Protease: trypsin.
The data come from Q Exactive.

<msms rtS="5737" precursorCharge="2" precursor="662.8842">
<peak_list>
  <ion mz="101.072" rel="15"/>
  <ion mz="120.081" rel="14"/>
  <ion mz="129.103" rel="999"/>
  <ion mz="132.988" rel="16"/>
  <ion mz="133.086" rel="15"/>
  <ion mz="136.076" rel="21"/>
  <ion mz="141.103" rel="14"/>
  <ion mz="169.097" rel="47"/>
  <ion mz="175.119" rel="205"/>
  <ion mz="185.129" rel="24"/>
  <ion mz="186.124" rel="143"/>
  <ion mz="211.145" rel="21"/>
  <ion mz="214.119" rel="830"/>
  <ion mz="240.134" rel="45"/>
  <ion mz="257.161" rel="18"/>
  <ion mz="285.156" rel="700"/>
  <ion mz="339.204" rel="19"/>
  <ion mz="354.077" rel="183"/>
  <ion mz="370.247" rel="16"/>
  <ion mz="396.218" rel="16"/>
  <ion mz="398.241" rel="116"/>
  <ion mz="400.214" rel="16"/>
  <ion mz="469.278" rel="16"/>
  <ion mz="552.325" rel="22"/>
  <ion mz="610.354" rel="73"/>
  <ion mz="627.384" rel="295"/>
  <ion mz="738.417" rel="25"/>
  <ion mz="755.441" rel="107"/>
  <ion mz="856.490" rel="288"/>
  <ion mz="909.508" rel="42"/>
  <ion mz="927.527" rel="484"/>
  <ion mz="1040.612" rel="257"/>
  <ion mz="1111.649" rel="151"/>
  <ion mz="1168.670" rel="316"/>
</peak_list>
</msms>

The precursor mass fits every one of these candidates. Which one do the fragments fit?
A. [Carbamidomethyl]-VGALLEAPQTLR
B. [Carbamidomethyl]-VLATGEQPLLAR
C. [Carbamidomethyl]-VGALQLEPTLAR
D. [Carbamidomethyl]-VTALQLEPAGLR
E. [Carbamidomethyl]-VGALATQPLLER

Final answer: E, [Carbamidomethyl]-VGALATQPLLER. The b and y ion matches total 8 for A, 2 for B, 8 for C, 4 for D and 12 for E.

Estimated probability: 85%
Fragment matches: 101.07 -> imm Q | 129.10 -> a1 | 175.12 -> y1 | 185.13 -> internal-AL | 186.12 -> a2 | 211.15 -> internal-PL | 214.12 -> b2 | 257.16 -> a3 | 285.16 -> b3 | 339.20 -> internal-QPL | 370.25 -> a4 | 398.24 -> b4 | 469.28 -> b5 | 610.35 -> y5-NH3 | 627.38 -> y5 | 738.42 -> y6-NH3 | 755.44 -> y6 | 856.49 -> y7 | 909.51 -> y8-H2O | 927.53 -> y8 | 1040.61 -> y9 | 1111.65 -> y10 | 1168.67 -> y11